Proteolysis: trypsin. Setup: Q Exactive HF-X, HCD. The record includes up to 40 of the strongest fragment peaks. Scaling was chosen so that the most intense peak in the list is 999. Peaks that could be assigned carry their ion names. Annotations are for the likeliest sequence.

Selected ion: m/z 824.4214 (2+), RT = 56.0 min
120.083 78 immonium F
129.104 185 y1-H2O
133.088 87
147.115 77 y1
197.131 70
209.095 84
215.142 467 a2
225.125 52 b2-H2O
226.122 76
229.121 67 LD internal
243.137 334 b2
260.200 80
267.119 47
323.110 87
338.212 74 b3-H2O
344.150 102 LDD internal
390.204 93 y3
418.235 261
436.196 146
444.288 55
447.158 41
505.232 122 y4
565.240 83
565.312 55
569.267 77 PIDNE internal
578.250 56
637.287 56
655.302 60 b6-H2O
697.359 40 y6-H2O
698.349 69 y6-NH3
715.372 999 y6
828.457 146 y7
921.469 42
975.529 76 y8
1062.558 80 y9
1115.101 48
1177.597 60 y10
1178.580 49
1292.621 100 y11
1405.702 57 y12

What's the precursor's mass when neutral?
It comes to 1646.828 Da, via (m/z − 1.00728) × 2.

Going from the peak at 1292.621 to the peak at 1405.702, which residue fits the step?
With a residue mass of 113.084, leucine or isoleucine (L/I) matches the gap of 113.081.

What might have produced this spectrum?
EILDDSFIPIDNEK, almost certain

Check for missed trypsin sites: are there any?
Zero missed sites.

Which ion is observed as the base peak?
The identity of the m/z 715.372 peak is y6: the last 6 residues (PIDNEK), charge 1+.

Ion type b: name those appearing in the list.
b2.

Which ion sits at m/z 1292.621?
For m/z 1292.621, the assignment is y11: the last 11 residues (DDSFIPIDNEK), charge 1+.